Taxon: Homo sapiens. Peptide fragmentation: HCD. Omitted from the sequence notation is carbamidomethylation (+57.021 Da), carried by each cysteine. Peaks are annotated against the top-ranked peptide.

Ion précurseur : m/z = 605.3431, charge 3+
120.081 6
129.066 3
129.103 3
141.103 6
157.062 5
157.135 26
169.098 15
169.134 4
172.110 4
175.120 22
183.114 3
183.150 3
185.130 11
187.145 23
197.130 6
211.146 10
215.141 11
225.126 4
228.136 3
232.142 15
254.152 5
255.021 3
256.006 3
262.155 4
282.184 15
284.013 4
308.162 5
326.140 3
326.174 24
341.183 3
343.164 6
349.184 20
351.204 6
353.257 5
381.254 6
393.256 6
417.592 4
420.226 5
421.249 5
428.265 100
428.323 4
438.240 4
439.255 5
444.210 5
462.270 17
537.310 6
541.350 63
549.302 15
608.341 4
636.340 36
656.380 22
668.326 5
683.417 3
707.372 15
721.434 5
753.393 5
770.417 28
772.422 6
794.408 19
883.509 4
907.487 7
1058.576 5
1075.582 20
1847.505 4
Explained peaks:
a2 157.14
y1 175.12
b2 185.13
b3-H2O 254.15
y2 262.16
internal-PLA 282.18
b4-H2O 341.18
y3 349.18
internal-PLAV 381.25
b5-H2O 438.24
y4 462.27
y5 549.30
y6 636.34
y7 707.37
b8-H2O 721.43
y8 794.41
y9 907.49
y11 1075.58
Rank 1: ALSSPLAVPALSASSLSSR, probability 99%
Elemental formula: C78H136N22O27 | Theoretical neutral mass: 1812.9945 Da | Precursor error: +7.1 ppm | Matched intensity: 35% | Cleavages seen: 11 of 18 | From protein: Zinc finger protein 692 (ZNF692, Q9BU19) | Protein positions: 248-266 | Species: Homo sapiens